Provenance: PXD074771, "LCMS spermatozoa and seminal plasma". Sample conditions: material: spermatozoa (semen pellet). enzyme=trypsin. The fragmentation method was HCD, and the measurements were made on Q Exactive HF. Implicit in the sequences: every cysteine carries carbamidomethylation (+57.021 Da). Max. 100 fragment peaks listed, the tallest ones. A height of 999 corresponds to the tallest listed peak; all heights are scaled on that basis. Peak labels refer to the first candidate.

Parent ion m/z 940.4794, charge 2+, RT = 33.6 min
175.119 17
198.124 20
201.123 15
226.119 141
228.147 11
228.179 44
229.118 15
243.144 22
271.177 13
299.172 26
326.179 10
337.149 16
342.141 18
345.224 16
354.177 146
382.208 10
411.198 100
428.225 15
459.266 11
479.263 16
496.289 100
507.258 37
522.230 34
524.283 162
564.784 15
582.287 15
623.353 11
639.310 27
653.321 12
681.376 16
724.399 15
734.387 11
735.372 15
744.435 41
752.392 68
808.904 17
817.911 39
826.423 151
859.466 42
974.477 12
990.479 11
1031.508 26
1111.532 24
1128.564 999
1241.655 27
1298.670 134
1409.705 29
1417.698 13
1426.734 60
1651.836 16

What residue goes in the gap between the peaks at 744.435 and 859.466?
The separation is 115.031, consistent with aspartate (D) at residue mass 115.027.

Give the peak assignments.
175.119 = y1, 198.124 = internal PQ-CO, 201.123 = a2, 226.119 = internal PQ, 229.118 = b2, 271.177 = y2-NH3, 299.172 = internal QGI, 345.224 = y3, 354.177 = internal PQQ, 411.198 = internal PQQG, 459.266 = y4, 507.258 = y10-H2O(2+), 524.283 = internal PQQGI, 564.784 = y11(2+), 582.287 = b5, 639.310 = b6, 724.399 = a7, 734.387 = b7-H2O, 735.372 = b7-NH3, 744.435 = y7, 752.392 = b7, 817.911 = y16-NH3(2+), 826.423 = y16(2+), 859.466 = y8, 1031.508 = y10, 1111.532 = y11-NH3, 1128.564 = y11, 1241.655 = y12, 1298.670 = y13, 1409.705 = y14-NH3, 1426.734 = y14, 1651.836 = y16

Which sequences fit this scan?
VEPQQGIPGDDTALNGIR 99%

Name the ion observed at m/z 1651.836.
The peak at m/z 1651.836 is assigned to y16, which represents the last 16 residues (PQQGIPGDDTALNGIR), charge 1+.